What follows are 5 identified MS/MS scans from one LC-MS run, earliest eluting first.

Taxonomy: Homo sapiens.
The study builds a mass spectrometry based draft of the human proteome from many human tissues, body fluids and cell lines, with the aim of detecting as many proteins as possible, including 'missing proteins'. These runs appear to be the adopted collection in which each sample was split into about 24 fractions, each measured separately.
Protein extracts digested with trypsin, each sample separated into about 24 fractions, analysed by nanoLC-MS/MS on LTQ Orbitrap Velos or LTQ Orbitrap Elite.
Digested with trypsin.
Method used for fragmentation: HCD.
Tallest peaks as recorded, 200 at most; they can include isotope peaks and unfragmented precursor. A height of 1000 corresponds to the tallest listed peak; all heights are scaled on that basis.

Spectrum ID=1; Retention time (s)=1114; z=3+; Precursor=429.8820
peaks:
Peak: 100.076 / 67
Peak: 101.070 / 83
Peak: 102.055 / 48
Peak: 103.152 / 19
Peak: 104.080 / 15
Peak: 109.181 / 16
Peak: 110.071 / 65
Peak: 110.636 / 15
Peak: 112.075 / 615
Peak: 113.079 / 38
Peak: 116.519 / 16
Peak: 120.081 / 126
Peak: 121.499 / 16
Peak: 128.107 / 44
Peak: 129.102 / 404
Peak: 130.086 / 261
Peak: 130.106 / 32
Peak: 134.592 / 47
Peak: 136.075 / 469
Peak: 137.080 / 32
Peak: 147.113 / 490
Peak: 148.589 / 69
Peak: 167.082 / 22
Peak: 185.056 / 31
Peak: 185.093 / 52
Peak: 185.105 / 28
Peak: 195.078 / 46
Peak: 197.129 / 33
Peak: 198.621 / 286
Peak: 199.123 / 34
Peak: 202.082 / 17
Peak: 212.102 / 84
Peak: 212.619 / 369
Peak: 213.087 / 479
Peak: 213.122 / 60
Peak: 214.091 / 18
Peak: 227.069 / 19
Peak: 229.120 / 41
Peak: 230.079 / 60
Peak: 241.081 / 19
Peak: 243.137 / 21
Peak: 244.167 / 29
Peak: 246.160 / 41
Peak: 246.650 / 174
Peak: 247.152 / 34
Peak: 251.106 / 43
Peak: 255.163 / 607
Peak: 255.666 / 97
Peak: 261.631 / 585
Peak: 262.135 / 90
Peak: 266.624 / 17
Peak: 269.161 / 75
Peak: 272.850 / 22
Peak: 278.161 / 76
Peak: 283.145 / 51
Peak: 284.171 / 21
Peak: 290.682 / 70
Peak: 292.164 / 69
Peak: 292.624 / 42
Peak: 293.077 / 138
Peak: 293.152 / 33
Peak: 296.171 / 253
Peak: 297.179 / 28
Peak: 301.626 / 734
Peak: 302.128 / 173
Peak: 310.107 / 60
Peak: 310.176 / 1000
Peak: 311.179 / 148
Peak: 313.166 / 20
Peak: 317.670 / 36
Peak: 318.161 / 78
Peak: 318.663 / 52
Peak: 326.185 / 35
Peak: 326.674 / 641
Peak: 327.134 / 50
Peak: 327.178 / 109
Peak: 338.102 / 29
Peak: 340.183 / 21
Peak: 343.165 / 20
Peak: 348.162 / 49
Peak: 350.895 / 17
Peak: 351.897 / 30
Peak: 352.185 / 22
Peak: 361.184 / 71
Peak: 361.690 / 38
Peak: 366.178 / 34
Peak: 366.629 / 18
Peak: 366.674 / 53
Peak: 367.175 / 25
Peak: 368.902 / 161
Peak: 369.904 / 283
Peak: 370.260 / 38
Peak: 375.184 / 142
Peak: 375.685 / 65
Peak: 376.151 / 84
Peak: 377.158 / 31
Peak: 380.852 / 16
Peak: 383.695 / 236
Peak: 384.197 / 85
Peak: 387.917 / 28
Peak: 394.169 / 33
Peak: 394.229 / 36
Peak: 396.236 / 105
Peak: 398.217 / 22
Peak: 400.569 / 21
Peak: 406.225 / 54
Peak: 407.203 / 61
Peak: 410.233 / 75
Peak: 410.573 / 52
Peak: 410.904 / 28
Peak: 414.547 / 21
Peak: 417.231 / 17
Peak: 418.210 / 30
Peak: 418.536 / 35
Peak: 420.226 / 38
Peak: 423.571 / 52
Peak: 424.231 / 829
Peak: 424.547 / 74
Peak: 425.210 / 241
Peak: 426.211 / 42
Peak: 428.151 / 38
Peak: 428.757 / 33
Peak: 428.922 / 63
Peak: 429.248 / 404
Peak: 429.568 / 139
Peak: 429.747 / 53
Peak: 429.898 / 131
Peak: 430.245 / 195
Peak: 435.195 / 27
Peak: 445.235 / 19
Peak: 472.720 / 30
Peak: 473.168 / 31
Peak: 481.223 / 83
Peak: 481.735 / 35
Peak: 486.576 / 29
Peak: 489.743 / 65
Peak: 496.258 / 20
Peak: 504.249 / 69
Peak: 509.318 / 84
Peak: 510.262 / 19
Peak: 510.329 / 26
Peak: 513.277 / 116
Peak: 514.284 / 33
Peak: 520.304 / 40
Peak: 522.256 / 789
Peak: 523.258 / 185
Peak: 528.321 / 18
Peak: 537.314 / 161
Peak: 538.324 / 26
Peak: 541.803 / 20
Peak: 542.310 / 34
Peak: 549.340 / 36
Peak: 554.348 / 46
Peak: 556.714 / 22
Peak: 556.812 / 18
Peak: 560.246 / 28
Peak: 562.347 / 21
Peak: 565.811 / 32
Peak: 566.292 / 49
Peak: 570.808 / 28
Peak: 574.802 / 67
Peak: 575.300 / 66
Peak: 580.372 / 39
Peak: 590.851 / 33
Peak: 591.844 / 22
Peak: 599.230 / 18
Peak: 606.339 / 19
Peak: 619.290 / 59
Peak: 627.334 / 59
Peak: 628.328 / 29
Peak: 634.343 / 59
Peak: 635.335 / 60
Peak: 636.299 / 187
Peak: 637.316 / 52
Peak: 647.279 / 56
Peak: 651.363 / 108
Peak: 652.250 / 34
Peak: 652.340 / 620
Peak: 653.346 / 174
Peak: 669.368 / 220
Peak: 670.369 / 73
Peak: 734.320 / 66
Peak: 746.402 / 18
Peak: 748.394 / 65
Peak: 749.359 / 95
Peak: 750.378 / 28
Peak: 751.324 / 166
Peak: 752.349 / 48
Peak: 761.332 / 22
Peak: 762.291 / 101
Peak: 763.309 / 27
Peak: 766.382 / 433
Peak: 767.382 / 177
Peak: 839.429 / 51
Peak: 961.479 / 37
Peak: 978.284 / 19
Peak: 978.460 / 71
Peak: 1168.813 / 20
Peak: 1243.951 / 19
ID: [+42.0106]-PRQIDNPDYK
P(correct): 99%
Alternatives: none close
Bonds covered: 7 of 9 | From protein: Calreticulin (CALR, P27797)
Ion assignments: 101.070 imm. Q, 112.075 a1, 113.079 a1 13C, 129.102 y1-H2O, 130.086 y1-NH3, 130.106 y1-H2O 13C, 136.075 imm. Y, 137.080 imm. Y 13C, 147.113 y1, 148.589 b2++, 185.093 internal PD-CO, 202.082 internal DN-CO, 212.102 internal NP, 212.619 b3++, 213.087 internal PD, 213.122 b3++ 13C, 214.091 internal PD 13C, 229.120 internal ID, 230.079 internal DN, 261.631 y4++, 262.135 y4++ 13C, 269.161 b4++, 278.161 b2-H2O, 292.164 y2-H2O, 293.152 y2-NH3, 296.171 b2, 310.176 y2, 311.179 y2 13C, 317.670 b5-H2O++, 318.161 b5-NH3++, 318.663 b5-NH3++ 13C, 326.674 b5++, 327.178 b5++ 13C, 375.184 b6-NH3++, 375.685 b6-NH3++ 13C, 376.151 internal PDY, 377.158 internal PDY 13C, 383.695 b6++, 384.197 b6++ 13C, 396.236 a3, 407.203 b3-NH3, 424.231 b3, 481.223 b8-NH3++, 504.249 y4-H2O, 509.318 a4, 513.277 internal RQID, 514.284 internal RQID 13C, 522.256 y4, 523.258 y4 13C, 537.314 b4, 636.299 y5, 652.340 b5, 653.346 b5 13C, 749.359 b6-NH3, 751.324 y6, 766.382 b6, 767.382 b6 13C, 978.460 b8

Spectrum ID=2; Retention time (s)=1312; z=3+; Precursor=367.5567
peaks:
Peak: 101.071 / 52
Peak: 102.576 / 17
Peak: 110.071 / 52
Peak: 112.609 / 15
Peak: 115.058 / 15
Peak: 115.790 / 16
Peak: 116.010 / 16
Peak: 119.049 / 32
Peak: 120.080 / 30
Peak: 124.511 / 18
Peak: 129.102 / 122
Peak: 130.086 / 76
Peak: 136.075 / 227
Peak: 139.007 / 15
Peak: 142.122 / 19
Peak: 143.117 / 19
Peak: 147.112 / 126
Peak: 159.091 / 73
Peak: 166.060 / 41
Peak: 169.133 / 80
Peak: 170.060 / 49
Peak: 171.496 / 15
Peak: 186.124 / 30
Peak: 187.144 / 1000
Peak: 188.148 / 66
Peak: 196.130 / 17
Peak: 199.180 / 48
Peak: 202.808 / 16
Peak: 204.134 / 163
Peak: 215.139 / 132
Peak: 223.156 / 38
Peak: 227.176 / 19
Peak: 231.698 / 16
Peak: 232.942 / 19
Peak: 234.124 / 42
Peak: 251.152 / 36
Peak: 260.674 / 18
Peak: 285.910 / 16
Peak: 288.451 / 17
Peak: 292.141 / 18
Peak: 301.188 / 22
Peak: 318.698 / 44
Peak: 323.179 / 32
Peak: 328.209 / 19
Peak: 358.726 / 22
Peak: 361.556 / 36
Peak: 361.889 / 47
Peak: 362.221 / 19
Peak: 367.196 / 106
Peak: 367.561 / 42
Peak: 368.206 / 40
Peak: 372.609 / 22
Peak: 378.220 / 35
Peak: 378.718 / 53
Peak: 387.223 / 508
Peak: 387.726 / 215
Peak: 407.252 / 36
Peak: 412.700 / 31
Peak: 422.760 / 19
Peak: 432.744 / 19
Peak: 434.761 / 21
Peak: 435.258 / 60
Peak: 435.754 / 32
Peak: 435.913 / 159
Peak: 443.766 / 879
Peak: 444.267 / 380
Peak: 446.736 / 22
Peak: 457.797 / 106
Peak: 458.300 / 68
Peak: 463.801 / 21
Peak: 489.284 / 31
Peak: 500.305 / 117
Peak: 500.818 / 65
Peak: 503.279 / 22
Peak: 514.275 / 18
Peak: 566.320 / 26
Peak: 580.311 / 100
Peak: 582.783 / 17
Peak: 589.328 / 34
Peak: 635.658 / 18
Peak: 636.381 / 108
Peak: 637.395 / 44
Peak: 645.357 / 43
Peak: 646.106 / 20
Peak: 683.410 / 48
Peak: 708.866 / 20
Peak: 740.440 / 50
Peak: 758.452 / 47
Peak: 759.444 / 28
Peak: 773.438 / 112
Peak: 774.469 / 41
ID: TILHRIYGK
P(correct): 99%
Alternatives: none close
Bonds covered: 6 of 8 | From protein: Serine/threonine-protein phosphatase 2A 56 kDa regulatory subunit delta isoform (PPP2R5D, Q14738)
Ion assignments: 110.071 imm. H, 129.102 y1-H2O, 130.086 y1-NH3, 136.075 imm. Y, 147.112 y1, 186.124 y2-H2O, 187.144 a2, 188.148 a2 13C, 199.180 internal IL-CO, 204.134 y2, 215.139 b2, 223.156 internal LH-CO, 227.176 internal IL, 251.152 internal LH, 318.698 y5++, 361.556 precursor-H2O+++, 361.889 precursor-H2O+++ 13C, 362.221 precursor-H2O+++ 13C2, 387.223 y6++, 387.726 y6++ 13C, 407.252 internal LHR, 443.766 y7++, 444.267 y7++ 13C, 500.305 y8++, 636.381 y5, 773.438 y6

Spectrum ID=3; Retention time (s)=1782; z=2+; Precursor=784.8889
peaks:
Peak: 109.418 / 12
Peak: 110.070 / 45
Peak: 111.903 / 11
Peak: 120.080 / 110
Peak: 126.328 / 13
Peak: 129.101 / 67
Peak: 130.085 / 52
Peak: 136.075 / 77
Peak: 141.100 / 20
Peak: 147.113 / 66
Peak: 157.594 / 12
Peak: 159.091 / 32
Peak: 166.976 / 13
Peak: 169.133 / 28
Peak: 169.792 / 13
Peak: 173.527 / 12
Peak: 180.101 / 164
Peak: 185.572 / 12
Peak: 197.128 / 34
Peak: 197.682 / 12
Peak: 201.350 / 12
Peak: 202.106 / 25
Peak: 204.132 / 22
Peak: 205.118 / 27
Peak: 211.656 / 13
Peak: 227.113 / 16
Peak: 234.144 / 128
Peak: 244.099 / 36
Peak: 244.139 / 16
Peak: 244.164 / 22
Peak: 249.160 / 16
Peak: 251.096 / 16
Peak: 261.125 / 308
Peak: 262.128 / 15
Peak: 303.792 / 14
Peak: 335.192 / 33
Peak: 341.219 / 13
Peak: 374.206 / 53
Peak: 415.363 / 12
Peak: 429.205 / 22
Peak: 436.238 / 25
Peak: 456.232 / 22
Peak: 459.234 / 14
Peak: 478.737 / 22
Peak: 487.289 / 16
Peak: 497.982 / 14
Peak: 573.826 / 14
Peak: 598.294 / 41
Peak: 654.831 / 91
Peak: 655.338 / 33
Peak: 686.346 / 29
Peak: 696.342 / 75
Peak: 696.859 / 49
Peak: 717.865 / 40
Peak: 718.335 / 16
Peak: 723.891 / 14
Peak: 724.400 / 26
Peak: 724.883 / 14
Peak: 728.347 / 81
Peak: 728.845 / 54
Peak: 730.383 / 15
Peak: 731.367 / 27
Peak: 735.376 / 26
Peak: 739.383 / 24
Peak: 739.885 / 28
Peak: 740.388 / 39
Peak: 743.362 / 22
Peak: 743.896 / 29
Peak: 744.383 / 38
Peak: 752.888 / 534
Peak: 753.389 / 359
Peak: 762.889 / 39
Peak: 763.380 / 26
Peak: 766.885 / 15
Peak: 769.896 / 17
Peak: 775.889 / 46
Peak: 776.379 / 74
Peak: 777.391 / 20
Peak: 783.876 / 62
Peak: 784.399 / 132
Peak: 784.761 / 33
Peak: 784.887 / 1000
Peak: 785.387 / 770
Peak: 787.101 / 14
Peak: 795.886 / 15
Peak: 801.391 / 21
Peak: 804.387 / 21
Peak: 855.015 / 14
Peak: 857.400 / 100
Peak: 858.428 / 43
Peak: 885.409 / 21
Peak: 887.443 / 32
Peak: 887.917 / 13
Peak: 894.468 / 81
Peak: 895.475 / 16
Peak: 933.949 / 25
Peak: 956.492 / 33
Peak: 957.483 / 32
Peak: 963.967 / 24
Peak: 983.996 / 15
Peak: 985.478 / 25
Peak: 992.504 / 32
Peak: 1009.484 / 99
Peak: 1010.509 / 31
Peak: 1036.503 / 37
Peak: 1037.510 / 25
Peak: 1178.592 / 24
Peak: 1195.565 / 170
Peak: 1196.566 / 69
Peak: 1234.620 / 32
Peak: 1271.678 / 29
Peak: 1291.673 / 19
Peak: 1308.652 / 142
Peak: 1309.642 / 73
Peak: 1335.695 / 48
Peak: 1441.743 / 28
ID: LM[+15.9949]IWDTRSNTTSK
P(correct): 99%
Alternatives: none close
Bonds covered: 10 of 12 | From protein: Histone-binding protein RBBP7 (RBBP7, Q16576)
Ion assignments: 129.101 y1-H2O, 130.085 y1-NH3, 147.113 y1, 159.091 imm. W, 197.128 b2-CH4SO, 234.144 y2, 261.125 b2, 262.128 b2 13C, 335.192 y3, 374.206 b3, 436.238 y4, 598.294 y10++, 654.831 y11++, 655.338 y11++ 13C, 728.347 y12++, 728.845 y12++ 13C, 752.888 precursor-CH4SO++, 753.389 precursor-CH4SO++ 13C, 775.889 precursor-H2O++, 776.379 b6, 784.887 precursor++, 785.387 precursor++ 13C, 894.468 y8, 895.475 y8 13C, 1009.484 y9, 1195.565 y10, 1196.566 y10 13C, 1308.652 y11

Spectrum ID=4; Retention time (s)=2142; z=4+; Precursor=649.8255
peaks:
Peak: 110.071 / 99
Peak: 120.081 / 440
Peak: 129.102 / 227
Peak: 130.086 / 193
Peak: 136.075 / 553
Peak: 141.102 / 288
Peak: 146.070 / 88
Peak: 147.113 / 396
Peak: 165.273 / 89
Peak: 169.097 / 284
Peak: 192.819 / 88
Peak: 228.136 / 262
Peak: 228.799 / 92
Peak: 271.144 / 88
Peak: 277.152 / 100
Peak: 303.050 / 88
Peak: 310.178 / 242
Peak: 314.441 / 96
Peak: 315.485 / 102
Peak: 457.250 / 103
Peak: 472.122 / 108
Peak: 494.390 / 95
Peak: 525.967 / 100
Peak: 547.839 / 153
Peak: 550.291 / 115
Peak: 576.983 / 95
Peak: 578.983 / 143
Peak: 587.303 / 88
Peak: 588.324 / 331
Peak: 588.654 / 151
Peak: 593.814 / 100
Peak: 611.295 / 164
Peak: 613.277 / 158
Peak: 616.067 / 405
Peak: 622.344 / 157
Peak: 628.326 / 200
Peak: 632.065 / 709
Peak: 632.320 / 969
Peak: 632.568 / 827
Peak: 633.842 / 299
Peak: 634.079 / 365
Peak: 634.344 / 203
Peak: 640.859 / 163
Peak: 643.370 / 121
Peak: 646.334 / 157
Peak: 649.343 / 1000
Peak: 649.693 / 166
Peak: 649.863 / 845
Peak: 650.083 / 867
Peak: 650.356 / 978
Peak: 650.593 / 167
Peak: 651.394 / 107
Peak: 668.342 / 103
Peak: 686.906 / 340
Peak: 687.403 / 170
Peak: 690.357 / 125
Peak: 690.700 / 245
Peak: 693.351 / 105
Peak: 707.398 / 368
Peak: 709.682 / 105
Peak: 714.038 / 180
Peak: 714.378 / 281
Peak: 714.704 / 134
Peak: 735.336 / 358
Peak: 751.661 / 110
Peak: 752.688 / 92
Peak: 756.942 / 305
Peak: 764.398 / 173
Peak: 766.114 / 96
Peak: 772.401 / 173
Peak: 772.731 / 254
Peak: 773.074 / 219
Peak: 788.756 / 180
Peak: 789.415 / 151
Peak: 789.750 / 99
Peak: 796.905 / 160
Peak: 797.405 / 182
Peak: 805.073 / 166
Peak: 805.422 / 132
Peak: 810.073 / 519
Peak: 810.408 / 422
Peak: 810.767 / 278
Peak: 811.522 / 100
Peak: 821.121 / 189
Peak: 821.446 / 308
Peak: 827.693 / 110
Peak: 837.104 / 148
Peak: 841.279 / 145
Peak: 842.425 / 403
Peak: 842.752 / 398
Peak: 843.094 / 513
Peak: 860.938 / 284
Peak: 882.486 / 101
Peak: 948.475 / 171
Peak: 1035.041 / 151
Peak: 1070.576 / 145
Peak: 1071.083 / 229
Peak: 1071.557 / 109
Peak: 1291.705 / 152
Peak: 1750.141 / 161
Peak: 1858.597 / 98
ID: APLALERGLRGTHM[+15.9949]ENVYDFYK
P(correct): 90%
Alternatives: none close
Bonds covered: 8 of 21 | From protein: Hydroxymethylglutaryl-CoA synthase, mitochondrial (HMGCS2, P54868)
Ion assignments: 110.071 imm. H, 120.081 imm. F, 129.102 y1-H2O, 130.086 y1-NH3, 136.075 imm. Y, 141.102 a2, 147.113 y1, 169.097 b2, 310.178 y2, 457.250 y3, 550.291 b15+++, 686.906 b13++, 687.403 b13++ 13C, 714.038 b19+++, 714.378 b19+++ 13C, 735.336 y5, 810.073 y20+++, 810.408 y20+++ 13C, 842.425 y21+++, 842.752 y21+++ 13C, 843.094 y21+++ 13C2

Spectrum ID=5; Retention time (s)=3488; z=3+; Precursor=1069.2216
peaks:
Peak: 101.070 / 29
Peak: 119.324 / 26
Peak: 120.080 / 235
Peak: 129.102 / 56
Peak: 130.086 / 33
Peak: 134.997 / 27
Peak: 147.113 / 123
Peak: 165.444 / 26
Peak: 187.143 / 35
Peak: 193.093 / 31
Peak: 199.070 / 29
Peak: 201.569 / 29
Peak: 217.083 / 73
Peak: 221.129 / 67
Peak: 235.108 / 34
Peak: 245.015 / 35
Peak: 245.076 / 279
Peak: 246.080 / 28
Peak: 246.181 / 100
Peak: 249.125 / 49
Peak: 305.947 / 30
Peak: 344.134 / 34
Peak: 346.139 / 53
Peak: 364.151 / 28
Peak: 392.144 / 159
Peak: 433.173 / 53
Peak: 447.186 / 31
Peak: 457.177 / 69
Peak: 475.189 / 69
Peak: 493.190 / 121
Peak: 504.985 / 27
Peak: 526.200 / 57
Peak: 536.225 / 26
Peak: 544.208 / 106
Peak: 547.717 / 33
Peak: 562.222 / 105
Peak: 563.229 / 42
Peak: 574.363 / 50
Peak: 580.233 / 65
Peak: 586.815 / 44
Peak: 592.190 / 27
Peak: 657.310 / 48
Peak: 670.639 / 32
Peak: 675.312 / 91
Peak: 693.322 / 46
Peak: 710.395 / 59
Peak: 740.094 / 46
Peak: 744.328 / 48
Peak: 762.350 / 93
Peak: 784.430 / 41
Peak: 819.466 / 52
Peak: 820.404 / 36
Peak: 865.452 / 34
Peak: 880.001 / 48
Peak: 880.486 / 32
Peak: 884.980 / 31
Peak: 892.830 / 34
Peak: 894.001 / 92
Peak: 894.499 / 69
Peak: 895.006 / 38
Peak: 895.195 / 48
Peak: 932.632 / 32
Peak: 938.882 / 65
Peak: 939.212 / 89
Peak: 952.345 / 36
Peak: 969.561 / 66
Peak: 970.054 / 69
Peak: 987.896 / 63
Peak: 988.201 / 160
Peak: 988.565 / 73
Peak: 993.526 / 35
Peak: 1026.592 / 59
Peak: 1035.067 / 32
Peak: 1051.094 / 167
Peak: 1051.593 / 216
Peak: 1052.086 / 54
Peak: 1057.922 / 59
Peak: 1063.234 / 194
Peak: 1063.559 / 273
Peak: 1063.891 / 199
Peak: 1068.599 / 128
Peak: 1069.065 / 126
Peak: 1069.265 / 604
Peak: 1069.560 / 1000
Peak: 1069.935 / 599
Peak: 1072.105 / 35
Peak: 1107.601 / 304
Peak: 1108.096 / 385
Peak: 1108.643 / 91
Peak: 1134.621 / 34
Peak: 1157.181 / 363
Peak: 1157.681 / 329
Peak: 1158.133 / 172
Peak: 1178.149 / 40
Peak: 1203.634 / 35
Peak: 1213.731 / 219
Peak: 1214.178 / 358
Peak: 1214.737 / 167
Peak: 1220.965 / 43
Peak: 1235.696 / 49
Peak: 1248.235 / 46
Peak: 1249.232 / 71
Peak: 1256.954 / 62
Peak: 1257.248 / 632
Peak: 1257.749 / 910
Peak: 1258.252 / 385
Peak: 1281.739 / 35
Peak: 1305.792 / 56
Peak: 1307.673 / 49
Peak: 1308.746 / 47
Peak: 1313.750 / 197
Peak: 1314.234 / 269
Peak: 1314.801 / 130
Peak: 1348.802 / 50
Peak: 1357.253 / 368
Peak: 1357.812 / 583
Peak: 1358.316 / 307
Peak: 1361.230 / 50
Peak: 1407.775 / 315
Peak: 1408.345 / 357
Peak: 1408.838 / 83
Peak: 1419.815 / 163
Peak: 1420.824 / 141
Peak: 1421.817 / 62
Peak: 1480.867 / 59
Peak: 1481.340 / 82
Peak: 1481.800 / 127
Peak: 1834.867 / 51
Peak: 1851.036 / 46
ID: EDFTSLSLVLYSRKFPSGTFEQVSQLVK
P(correct): 90%
Alternatives: none close
Bonds covered: 10 of 27 | From protein: Vitamin D-binding protein (GC, P02774)
Ion assignments: 101.070 imm. Q, 120.080 imm. F, 129.102 y1-H2O, 130.086 y1-NH3, 147.113 y1, 217.083 a2, 245.076 b2, 246.080 b2 13C, 246.181 y2, 364.151 a3, 392.144 b3, 475.189 b4-H2O, 493.190 b4, 562.222 b5-H2O, 563.229 b5-H2O 13C, 574.363 y5, 580.233 b5, 675.312 b6-H2O, 693.322 b6, 884.980 b15-H2O++, 1063.234 precursor-H2O+++, 1063.559 precursor-H2O+++ 13C, 1063.891 precursor-H2O+++ 13C2, 1107.601 y19++, 1108.096 y19++ 13C, 1307.673 b23-H2O++, 1313.750 y23++, 1357.253 y24++, 1407.775 y25++, 1481.340 y26++, 1851.036 y16